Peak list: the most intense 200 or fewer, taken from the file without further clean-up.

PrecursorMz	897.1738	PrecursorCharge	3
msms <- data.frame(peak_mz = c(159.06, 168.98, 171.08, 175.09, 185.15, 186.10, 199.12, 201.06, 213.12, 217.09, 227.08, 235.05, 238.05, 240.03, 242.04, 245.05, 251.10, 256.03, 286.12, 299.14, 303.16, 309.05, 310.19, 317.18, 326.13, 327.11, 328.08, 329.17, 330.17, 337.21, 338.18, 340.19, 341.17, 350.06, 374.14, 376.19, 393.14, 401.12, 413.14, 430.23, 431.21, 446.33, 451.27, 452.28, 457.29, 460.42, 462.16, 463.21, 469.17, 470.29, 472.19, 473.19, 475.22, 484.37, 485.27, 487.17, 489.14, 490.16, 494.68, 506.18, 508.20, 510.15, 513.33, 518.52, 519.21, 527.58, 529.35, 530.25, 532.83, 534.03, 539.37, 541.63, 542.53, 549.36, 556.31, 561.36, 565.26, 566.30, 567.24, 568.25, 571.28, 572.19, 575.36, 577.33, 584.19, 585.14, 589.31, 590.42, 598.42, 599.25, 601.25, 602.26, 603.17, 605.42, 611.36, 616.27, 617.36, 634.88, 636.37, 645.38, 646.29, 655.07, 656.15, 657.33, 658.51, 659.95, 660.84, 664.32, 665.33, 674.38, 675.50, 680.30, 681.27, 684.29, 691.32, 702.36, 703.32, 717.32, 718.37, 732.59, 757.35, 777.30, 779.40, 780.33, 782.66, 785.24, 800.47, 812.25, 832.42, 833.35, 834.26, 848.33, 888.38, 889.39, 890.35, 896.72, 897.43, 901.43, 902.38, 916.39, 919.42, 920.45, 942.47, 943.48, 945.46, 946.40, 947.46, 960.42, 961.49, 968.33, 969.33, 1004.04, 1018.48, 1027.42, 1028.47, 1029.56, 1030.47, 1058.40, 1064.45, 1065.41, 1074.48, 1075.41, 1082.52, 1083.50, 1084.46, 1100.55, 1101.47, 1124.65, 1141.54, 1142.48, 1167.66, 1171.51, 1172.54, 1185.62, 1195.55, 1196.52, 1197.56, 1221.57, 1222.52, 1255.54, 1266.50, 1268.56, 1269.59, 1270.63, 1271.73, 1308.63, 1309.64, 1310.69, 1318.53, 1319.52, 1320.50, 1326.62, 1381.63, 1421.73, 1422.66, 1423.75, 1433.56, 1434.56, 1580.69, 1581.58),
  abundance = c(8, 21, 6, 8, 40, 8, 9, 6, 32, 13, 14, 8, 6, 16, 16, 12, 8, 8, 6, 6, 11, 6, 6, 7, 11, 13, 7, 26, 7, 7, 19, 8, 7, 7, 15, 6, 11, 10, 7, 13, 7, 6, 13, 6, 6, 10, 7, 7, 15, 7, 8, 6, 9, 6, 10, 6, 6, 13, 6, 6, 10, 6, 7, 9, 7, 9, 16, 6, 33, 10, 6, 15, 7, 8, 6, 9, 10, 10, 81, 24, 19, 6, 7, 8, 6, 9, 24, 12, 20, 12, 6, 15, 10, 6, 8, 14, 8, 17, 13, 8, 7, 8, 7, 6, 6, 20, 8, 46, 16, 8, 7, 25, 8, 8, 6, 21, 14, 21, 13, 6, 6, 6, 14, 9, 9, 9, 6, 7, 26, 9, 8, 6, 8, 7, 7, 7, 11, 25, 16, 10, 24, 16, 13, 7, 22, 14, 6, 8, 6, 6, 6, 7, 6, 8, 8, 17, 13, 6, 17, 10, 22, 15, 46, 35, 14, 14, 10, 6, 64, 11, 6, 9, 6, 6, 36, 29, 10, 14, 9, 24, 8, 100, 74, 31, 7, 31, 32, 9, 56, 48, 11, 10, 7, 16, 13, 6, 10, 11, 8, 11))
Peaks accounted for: 242.04 y2 +SK[Label:13C(6)15N(2)]; 567.24 y5 +PEV; 680.30 y6 +L; 779.40 y7 +V; 942.47 y8 +Y; 1029.56 y9 +S; 1100.55 y10 +A; 1171.51 y11 +A; 1268.56 y12 +P; 634.88 y12^2; 1381.63 y13 +I; 691.32 y13^2; 201.06 b2 +SL; 508.20 b5 +VHA; 565.26 b6 +G; 664.32 b7 +V; 832.42 b9 +PA; 919.42 b10 +S; 460.42 b10^2; 1082.52 b11 +Y; 598.42 b12^2 +L; 1308.63 b13 +L; 655.07 b13^2; 1421.73 b14 +I; 490.16 b5-H2O; 901.43 b10-H2O; 1064.45 b11-H2O; 1195.55 b12 or y23^2; 568.25 y5 13C; 665.33 b7 13C; 681.27 y6 13C; 780.33 y7 13C; 833.35 b9 13C; 902.38 b10-H2O 13C; 920.45 b10 13C; 943.48 y8 13C; 1030.47 y9 13C; 1065.41 b11-H2O 13C; 1083.50 b11 13C; 1101.47 y10 13C; 1172.54 y11 13C; 1269.59 y12 13C; 1309.64 b13 13C; 1422.66 b14 13C
Assignment: SLVHAGVPASYLLIPAASYVLPEVSK[Label:13C(6)15N(2)]
Estimated confidence: 99%
PTMs: a heavy SILAC label on K26; Chemical formula: C120[13C]6H201N27[15N]2O35; Theoretical neutral mass: 2688.4982 Da; Matched intensity: 36%; Bonds covered: 18 of 25; Protein match: Translation initiation factor eIF2B subunit delta (EIF2B4, Q9UI10); Position in protein: 375-400; Stretches of unproven order: S1-L2, V3-A5, P8-A9, P22-V24, S25-K26

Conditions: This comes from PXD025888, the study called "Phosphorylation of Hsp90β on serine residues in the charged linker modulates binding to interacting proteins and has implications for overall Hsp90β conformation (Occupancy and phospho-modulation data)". The origin of the sample is Homo sapiens. Instrument = Orbitrap Fusion. Fragment masses are of low resolution, good to about 0.5 m/z.